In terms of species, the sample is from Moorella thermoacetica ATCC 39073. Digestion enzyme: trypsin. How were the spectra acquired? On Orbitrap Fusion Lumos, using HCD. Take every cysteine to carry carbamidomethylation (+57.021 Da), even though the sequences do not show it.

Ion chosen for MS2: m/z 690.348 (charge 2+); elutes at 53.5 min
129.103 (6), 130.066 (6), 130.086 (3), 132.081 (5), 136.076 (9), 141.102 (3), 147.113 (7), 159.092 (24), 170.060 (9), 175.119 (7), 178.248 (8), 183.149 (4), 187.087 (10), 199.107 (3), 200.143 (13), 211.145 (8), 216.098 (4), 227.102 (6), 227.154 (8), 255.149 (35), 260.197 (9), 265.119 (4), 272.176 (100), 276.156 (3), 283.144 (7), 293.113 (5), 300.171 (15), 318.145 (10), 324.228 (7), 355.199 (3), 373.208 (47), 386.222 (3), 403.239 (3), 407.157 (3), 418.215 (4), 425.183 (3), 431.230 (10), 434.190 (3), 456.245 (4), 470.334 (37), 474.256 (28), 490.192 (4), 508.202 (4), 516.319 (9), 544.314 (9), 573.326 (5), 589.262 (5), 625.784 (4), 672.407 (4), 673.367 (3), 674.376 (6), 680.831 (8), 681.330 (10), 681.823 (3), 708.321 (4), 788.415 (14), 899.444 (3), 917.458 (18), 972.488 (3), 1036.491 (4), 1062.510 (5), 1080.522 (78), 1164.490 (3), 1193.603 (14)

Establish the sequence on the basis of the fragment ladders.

The precursor is at m/z 690.348, its charge is 2+, and its neutral mass is 1378.681 Da.

y-ion ladder, read starting at the C-terminus, from H2O plus a proton (19.018):
y1 147.113: +128.095 = K
y2 276.156: +129.043 = E
y3 373.208: +97.052 = P
y4 474.256: +101.048 = T
y5 573.326: +99.070 = V
y6 674.376: +101.050 = T
y7 788.415: +114.039 = N
y8 917.458: +129.043 = E
y9 1080.522: +163.064 = Y
y10 1193.603: +113.081 = L/I
The whole peptide (MH+) lies 186.09 above the last y ion, matching W

The match is WIYENTVTPEK (calculated mass 1378.677 Da). Caveat: nothing in these steps tells L from I.

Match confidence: secure, 99%
Ion assignments:
- a2, 272.18
- y9, 1080.52
- y3, 373.21
- y4, 474.26
- W immonium, 159.09
- y8, 917.46
- b2, 300.17
- y10, 1193.60
- y7, 788.42
- Y immonium, 136.08
- y1, 147.11
- PE internal, 227.10
- y6, 674.38
- y1-H2O, 129.10
- y5, 573.33
- y9-H2O, 1062.51
- YE internal, 293.11
- NT internal, 216.10
- YE-CO internal, 265.12
- y4-H2O, 456.25
- YENT internal, 508.20
- y8-H2O, 899.44
- y3-H2O, 355.20
- y1-NH3, 130.09
- TP internal, 199.11
- y2, 276.16
- YEN internal, 407.16